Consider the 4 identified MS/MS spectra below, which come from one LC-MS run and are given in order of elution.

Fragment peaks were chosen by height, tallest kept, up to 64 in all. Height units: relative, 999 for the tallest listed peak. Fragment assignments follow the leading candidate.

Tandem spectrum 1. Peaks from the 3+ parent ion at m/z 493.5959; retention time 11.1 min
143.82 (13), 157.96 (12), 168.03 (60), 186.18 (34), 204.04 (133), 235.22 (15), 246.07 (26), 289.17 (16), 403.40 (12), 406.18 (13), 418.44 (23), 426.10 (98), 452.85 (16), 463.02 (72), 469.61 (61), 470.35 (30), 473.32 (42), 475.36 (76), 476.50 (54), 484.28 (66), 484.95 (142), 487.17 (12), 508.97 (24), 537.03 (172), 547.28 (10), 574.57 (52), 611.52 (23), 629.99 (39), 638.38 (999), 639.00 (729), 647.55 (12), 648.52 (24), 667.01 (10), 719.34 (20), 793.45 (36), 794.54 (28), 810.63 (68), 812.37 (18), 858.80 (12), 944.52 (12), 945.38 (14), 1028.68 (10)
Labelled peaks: 204.04: y2, 639.00: y12++, 537.03: b10++, 638.38: b12++, 426.10: b12+++
Call: SDKETRLATAMAGK [90%]
Precursor mass error: +6.7 ppm; Share of listed intensity explained: 64%; Protein's organism: Homo sapiens

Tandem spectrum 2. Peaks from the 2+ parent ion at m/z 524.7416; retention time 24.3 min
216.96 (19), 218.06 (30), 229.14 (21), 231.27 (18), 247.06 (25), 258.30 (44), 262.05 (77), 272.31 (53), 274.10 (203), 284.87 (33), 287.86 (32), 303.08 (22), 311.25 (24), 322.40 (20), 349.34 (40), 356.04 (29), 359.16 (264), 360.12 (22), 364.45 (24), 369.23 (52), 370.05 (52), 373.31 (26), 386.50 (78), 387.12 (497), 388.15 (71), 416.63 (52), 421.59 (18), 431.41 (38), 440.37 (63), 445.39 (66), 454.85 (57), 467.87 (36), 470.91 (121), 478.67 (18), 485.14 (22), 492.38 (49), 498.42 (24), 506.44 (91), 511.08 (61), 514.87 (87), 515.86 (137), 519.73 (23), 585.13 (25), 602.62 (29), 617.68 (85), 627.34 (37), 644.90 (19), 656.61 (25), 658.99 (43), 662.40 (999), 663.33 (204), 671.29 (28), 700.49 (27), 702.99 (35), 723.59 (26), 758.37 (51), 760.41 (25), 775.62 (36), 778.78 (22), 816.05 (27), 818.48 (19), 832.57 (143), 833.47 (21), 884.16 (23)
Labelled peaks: 349.34: y2, 662.40: y5, 832.57: y7, 274.10: b3, 387.12: b4, 700.49: b7, 758.37: y6-NH3, 369.23: b4-H2O, 359.16: a4, 515.86: prec-H2O++, 388.15: b4 isotope, 663.33: y5 isotope, 833.47: y7 isotope
Call: SEGLPSEC[+71.0371]R [90%]
Protein's organism: Homo sapiens

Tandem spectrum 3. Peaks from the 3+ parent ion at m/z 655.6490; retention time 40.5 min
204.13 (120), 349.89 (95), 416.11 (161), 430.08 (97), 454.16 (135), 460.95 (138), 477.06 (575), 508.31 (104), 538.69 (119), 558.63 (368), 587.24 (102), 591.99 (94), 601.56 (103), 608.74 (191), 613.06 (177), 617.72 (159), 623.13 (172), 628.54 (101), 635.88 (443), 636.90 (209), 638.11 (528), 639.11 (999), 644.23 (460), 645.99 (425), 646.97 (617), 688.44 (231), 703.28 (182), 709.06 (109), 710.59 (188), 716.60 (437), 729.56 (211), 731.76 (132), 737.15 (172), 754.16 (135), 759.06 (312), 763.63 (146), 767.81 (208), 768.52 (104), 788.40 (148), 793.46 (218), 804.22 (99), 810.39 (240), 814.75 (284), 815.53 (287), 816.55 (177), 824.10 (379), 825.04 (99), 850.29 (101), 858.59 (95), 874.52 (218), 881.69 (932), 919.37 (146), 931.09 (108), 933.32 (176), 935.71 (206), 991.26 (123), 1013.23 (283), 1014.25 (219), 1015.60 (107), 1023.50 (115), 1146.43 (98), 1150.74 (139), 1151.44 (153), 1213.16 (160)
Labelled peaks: 204.13: y2, 850.29: y8, 1150.74: y10, 716.60: b6, 815.53: b7, 477.06: b8++, 558.63: b9++, 608.74: b10++, 703.28: b12++, 824.10: b14++, 881.69: b15++, 628.54: b11-H2O++, 688.44: a6, 816.55: b7 isotope
Call: RGQTC[+71.0371]VVHYTGMLEDGK [90%]
Protein's organism: Homo sapiens

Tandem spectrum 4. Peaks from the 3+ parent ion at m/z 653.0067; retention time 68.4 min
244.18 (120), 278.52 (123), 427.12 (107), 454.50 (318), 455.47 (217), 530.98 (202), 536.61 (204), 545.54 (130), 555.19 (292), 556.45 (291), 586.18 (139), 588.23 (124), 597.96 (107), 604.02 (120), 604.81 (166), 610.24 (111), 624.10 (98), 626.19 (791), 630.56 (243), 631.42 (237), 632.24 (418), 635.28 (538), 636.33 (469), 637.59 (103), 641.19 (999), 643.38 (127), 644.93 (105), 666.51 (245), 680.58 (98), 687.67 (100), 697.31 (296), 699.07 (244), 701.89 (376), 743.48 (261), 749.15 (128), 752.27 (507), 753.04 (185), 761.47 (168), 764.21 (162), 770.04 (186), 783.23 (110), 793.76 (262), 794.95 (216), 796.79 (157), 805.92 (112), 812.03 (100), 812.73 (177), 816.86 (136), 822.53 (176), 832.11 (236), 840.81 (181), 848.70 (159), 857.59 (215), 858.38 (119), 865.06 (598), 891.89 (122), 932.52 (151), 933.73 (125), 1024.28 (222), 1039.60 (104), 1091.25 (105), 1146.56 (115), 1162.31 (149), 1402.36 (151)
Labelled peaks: 244.18: y2, 454.50: y4, 555.19: y5, 626.19: y6, 697.31: y7, 545.54: b10++, 630.56: b12++, 666.51: b13++, 1402.36: b14, 701.89: b14++, 752.27: b15++, 857.59: b17++, 536.61: b10-H2O++, 743.48: b15-H2O++
Call: GTDEC[+71.0371]AIESIAVAATPIPK [90%]
Protein's organism: Homo sapiens

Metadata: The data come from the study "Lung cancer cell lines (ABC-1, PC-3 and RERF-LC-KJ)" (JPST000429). Organism(s): Homo sapiens. The proteins were cleaved with trypsin. Mass spectrometer: LTQ Orbitrap. Fragmentation method: CID. Expect fragment mass errors of up to 0.5 m/z.